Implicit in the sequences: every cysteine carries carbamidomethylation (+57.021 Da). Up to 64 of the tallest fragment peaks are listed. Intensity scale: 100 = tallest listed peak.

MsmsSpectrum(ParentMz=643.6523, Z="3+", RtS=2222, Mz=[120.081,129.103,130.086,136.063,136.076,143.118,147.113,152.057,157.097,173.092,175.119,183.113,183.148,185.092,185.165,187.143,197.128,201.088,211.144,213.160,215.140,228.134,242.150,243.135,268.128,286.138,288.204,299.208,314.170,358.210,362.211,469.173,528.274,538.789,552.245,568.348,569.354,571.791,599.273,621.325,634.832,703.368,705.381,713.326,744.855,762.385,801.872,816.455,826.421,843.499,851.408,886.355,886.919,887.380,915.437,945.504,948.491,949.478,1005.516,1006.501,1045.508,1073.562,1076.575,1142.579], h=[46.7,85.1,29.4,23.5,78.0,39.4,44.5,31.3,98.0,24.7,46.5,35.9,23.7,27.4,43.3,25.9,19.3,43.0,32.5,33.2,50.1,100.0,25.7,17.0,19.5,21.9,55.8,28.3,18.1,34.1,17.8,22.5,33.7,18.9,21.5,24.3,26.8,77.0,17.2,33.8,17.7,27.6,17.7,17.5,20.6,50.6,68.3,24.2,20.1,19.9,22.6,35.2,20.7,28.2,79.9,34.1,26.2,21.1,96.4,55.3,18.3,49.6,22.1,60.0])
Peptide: VGAVDMDVHGSVGGPYNVR 0.99
Elemental formula: C82H129N25O27S
Explained intensity: 40%
Bond coverage: 10 of 18
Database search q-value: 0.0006
Annotated peaks:
129.103: a2
136.076: imm. Y
157.097: b2
175.119: y1
228.134: b3
571.791: y11^2
621.325: y12^2
762.385: y7
801.872: y15^2
851.408: y16^2
886.919: y17^2
915.437: y18^2
948.491: y9
1005.516: y10
1142.579: y11

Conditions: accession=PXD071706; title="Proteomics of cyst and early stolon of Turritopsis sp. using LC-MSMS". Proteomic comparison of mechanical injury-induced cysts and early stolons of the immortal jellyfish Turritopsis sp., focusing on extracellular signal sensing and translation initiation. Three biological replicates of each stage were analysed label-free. Experimental condition: organism: Turritopsis sp; material: cyst; treatment: mechanical injury. Protease for the digest: trypsin. Acquisition: HCD on LTQ Orbitrap.